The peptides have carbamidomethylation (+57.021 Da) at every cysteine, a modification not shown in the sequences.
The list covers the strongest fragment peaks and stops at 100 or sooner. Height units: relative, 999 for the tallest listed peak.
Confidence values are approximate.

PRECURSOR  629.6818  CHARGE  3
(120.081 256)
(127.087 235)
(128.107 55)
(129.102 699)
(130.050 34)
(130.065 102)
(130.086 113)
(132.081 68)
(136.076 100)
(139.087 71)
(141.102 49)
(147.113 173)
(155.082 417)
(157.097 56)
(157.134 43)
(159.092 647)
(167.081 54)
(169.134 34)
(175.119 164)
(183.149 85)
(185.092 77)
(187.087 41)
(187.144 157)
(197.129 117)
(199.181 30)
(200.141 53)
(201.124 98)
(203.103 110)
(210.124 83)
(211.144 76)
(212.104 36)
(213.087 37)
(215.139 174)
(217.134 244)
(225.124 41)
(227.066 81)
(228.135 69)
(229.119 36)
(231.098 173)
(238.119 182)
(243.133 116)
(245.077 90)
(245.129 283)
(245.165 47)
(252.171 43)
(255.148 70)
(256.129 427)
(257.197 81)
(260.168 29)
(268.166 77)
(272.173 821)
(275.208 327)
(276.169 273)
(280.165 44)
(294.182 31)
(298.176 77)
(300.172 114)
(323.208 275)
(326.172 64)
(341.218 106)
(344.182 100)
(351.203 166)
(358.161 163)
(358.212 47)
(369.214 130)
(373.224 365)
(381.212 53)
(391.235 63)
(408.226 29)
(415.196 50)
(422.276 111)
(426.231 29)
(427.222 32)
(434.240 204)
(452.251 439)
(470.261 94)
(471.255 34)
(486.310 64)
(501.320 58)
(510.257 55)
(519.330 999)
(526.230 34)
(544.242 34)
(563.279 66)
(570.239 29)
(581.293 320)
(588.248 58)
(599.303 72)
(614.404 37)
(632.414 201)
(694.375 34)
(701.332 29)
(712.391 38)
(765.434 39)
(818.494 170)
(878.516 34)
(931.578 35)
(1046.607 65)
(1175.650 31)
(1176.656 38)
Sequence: (+26)-AGTLTELEDIWLPFKK - strong, 90%
PTMs: an acetaldehyde adduct on the N-terminus
Monoisotopic mass: 1886.0190 Da
From protein: Tex protein, putative (TDE_1012, Q73NY8)
Location: 106-121
Taxon: Treponema denticola
Precursor neutral mass: 1886.024 Da
Peak assignments: 519.330 -> y4; 129.102 -> y1-H2O; 159.092 -> immonium W; 452.251 -> b5-H2O; 256.129 -> b3; 155.082 -> b2; 373.224 -> int PFK; 275.208 -> y2; 581.293 -> b6-H2O; 245.129 -> int PF; 276.169 -> int FK; 120.081 -> immonium F; 217.134 -> int PF-CO; 127.087 -> a2; 632.414 -> y5; 238.119 -> b3-H2O; 215.139 -> int TL; 231.098 -> int TE; 147.113 -> y1; 818.494 -> y6; 351.203 -> b4-H2O; 358.161 -> int LED; 187.144 -> int TL-CO; 369.214 -> b4; 197.129 -> int TL-H2O; 243.133 -> int EL; 300.172 -> int IW; 130.086 -> y1-NH3; 422.276 -> y3; 203.103 -> int TE-CO; 341.218 -> a4; 344.182 -> int LTE; 201.124 -> int DI-CO; 470.261 -> b5; 245.077 -> int ED; 183.149 -> int LP-CO; 257.197 -> y2-H2O; 227.066 -> int ED-H2O; 211.144 -> int LP; 599.303 -> b6; 228.135 -> a3; 1046.607 -> y8; 326.172 -> int LTE-H2O; 486.310 -> int LPFK; 501.320 -> y4-H2O; 415.196 -> int DIW; 358.212 -> int LPF; 225.124 -> int EL-H2O; 712.391 -> b7; 1176.656 -> y9 M+1; 213.087 -> int TE-H2O; 229.119 -> int DI; 931.578 -> y7; 694.375 -> b7-H2O; 544.242 -> int EDIW; 1175.650 -> y9; 260.168 -> y4^2+

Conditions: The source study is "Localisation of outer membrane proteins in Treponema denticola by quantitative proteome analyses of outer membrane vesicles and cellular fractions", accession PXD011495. This sample is of Treponema denticola ATCC 35405 origin. Digest: trypsin. For these measurements the instrument was Q Exactive and fragmentation was done by HCD.